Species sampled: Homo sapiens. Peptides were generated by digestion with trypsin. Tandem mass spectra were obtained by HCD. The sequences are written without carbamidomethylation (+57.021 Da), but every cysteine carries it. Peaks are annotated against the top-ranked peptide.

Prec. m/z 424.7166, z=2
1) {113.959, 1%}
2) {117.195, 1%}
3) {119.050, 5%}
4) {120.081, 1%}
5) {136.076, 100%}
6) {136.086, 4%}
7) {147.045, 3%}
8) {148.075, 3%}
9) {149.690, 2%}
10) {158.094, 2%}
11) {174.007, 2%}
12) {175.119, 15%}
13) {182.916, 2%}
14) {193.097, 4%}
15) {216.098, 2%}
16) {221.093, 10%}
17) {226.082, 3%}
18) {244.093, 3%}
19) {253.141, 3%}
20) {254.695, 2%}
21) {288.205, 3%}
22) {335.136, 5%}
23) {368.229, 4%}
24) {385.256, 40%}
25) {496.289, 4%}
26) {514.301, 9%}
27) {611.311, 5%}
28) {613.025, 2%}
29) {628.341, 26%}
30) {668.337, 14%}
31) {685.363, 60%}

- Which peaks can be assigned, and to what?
  imm Y 136.076
y(1)-NH3 158.094
y(1) 175.119
a(2) 193.097
internal NE-CO 216.098
b(2) 221.093
internal NE-H2O 226.082
internal NE 244.093
y(2) 288.205
b(3) 335.136
y(3)-NH3 368.229
y(3) 385.256
y(4)-H2O 496.289
y(4) 514.301
y(5)-NH3 611.311
y(5) 628.341
y(6)-NH3 668.337
y(6) 685.363

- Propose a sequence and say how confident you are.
  1. YGNEPLR - almost certain, 99%

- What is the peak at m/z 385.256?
  The peak at m/z 385.256 is y(3): the last 3 residues (PLR), charge 1+.

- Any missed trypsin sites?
  None were missed.

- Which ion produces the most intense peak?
  That peak, m/z 136.076, is imm Y: the immonium ion of tyrosine.

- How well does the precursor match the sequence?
  Theoretical m/z = 424.7167, thus error = -0.2 ppm.